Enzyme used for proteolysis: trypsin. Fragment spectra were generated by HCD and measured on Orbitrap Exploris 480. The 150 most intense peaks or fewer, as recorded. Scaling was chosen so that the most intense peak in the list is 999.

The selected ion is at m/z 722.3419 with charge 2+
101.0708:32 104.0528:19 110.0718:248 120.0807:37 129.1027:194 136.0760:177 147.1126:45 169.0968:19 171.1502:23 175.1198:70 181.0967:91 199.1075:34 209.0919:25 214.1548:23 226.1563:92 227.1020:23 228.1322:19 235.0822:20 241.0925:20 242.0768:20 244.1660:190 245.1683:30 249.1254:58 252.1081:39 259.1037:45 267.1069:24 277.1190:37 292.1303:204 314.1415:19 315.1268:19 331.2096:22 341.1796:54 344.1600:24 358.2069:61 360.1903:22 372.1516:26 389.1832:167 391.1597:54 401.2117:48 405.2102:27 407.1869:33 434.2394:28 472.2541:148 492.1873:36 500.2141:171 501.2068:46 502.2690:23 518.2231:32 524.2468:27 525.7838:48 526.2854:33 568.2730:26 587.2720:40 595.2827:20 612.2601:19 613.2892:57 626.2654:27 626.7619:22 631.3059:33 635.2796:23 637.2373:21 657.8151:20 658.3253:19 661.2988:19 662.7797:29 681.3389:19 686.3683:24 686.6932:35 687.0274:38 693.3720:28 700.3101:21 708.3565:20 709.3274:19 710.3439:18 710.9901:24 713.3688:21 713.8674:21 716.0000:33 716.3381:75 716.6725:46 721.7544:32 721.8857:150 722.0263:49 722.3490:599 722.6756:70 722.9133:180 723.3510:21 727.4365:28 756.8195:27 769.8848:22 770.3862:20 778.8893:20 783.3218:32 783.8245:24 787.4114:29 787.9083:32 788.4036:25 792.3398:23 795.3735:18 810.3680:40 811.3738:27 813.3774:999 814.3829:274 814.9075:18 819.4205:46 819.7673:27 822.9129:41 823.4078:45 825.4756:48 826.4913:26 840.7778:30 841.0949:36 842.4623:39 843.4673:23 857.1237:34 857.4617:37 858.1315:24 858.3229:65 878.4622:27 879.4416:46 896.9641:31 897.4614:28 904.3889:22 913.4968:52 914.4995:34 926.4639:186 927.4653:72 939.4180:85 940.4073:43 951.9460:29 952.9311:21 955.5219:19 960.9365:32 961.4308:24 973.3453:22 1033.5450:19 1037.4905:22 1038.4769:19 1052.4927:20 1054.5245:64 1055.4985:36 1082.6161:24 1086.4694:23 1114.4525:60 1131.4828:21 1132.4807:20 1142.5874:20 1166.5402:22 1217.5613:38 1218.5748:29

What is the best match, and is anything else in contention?
EPYQLPEDAPER
Estimated probability: 99%

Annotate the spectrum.
175.1198 y1; 401.2117 y3; 472.2541 y4; 587.2720 y5; 813.3774 y7; 407.1869 y7^2; 926.4639 y8; 1054.5245 y9; 1217.5613 y10; 657.8151 y11^2; 227.1020 b2; 518.2231 b4; 631.3059 b5; 795.3735 y7-H2O; 1037.4905 y9-NH3; 209.0919 b2-H2O; 372.1516 b3-H2O; 500.2141 b4-H2O; 501.2068 b4-NH3; 613.2892 b5-H2O; 710.3439 b6-H2O; 199.1075 a2; 389.1832 int. PYQ; 405.2102 int. YQL; 101.0708 Imm-Q; 136.0760 Imm-Y; 814.3829 y7 M+1; 927.4653 y8 M+1; 1218.5748 y10 M+1

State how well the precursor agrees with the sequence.
Computed m/z 722.3412, giving +1.0 ppm error.

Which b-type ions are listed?
b2, b4 and b5.